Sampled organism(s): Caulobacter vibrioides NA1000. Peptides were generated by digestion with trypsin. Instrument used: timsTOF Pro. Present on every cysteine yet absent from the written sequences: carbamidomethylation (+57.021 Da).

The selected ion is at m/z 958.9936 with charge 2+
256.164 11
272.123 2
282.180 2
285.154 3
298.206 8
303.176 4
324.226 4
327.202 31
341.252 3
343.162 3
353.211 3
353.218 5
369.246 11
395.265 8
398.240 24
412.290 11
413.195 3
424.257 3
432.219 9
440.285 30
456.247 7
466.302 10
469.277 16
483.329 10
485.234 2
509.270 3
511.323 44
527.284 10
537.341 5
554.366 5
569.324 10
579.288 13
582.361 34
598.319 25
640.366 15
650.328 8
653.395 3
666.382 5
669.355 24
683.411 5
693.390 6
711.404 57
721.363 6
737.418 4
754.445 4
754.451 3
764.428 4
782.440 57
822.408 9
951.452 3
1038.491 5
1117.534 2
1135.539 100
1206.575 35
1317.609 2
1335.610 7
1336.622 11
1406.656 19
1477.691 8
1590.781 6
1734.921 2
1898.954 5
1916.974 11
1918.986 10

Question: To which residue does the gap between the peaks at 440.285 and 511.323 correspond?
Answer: Difference 71.038, in line with alanine (A) (residue mass 71.037).

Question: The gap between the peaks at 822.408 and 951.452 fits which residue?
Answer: Spacing 129.044 -> glutamate (E), residue mass 129.043.

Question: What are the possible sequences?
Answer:
- AALALAAEAPSETAAFEQR, probability 99%

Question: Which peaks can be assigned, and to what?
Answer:
b3	256.16
internal-AAE	272.12
y2	303.18
b4	327.20
internal-AAEA	343.16
a5	412.29
y3	432.22
b5	440.29
a6	483.33
b6	511.32
a7	554.37
y4	579.29
b7	582.36
y5	650.33
a8	683.41
b8-18	693.39
b8	711.40
y6	721.36
a9	754.45
b9-18	764.43
b9	782.44
y7	822.41
y8	951.45
y9	1038.49
y10-18	1117.53
y10	1135.54
y11	1206.58
y12-18	1317.61
y12	1335.61
y12 13C	1336.62
y13	1406.66
y14	1477.69
y15	1590.78
p	1916.97